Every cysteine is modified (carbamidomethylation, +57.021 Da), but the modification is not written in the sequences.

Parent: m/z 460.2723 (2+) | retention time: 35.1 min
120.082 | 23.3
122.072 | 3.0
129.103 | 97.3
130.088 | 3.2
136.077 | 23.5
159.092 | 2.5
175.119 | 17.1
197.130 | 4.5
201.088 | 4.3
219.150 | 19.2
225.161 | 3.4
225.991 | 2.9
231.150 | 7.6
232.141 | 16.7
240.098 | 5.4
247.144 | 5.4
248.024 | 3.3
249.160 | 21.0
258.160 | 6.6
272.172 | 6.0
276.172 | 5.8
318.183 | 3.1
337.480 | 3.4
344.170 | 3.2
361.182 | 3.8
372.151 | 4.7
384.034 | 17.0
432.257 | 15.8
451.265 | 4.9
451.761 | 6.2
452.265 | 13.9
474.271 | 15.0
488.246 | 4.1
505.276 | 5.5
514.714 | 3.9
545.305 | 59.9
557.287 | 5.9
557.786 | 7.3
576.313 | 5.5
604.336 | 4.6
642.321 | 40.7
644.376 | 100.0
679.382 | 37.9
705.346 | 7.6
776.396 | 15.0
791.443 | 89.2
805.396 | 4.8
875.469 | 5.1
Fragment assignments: y6 at 644.376; y7 at 791.443; y5 at 545.305; imm F at 120.082; internal FV-CO at 219.150; y1 at 175.119; y2 at 232.141; y4 at 474.271; b2-H2O at 258.160; parent-NH3^2 at 451.761; b2 at 276.172; internal FV at 247.144; parent-H2O^2 at 451.265; y3 at 361.182; internal FVA at 318.183
First choice: KFVALEGR (0.99)
Modifications: none
Mass error: +1.5 ppm
Taxon: Homo sapiens

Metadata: Organism(s): Homo sapiens. Experimental condition: strain: MDA-MB-231 bone tropic 1833 subclone; material: conditioned medium (secretome); treatment: hypoxia (1% oxygen); time: 24 h; medium: serum-free DMEM; method: label-free. The digesting enzyme was trypsin. Frag. method: HCD.